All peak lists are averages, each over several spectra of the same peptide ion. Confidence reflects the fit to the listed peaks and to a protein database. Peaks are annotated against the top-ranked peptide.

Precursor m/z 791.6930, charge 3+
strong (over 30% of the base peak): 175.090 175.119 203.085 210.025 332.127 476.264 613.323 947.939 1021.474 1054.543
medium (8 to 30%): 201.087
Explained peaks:
- 203.085: b2
- 175.090: a2
- 332.127: b3
- 1054.543: y10
- 947.939: y17 2+
- 175.119: y1
- 476.264: y4
- 1021.474: y18 2+
- 613.323: y5
- 201.087: int AE
Rank 1: MAEFGSC(+57.02)HRNEPSGSLHGLMR (probable)
PTMs: carbamidomethylation on C7
Calculated mass: 2372.0572 Da
Matched intensity: 90%
Source protein: Threonine--tRNA ligase (thrS, P0A8M3)
Location: 355-375

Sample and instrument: Sample species: Escherichia coli. The spectra were recorded with HCD fragmentation.